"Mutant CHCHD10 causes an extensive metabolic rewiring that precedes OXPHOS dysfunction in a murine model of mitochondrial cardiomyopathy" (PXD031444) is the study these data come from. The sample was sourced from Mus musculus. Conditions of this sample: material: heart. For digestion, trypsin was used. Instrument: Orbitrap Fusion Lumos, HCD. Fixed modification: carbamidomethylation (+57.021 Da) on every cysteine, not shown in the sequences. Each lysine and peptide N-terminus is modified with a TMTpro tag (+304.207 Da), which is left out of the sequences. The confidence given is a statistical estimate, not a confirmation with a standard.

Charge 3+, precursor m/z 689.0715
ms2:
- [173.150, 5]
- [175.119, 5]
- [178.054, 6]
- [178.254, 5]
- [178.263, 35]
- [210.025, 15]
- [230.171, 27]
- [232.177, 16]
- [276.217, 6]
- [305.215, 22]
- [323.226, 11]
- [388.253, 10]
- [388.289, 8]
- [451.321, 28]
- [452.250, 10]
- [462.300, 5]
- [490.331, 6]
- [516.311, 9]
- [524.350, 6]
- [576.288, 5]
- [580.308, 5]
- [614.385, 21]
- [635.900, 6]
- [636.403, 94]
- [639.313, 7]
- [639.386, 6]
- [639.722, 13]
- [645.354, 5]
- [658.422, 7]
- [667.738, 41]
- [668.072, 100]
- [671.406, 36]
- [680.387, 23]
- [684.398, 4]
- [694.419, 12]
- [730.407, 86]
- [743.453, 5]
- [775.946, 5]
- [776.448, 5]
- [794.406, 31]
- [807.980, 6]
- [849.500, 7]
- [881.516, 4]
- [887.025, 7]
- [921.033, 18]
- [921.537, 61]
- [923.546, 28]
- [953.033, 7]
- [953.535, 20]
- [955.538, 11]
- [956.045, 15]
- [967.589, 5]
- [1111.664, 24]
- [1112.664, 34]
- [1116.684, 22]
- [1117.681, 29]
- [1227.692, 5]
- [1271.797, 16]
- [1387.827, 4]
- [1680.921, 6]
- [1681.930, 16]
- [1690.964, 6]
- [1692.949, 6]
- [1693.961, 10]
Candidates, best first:
#1 M(ox)QVDPQKYK	99%
Monoisotopic mass: 2064.1859 Da | Error: +3.3 ppm | Intensity explained: 33% | Bonds covered: 5 of 8 | Protein match: Solute carrier family 25 member 3 (Slc25a3, Q8VEM8) | Location: 88-96 | Organism: Mus musculus | Neutral mass: 2064.193 Da
Peak identities: 305.215 [cleaved tag] | 451.321 [y1] | 452.250 [b1] | 516.311 [b2-CH4SO] | 580.308 [b2] | 614.385 [y2] | 636.403 [y5++] | 667.738 [precursor-CH4SO+++] | 730.407 [b4-CH4SO] | 743.453 [y7++] | 794.406 [b4] | 1271.797 [y5] | 1387.827 [b7-CH4SO]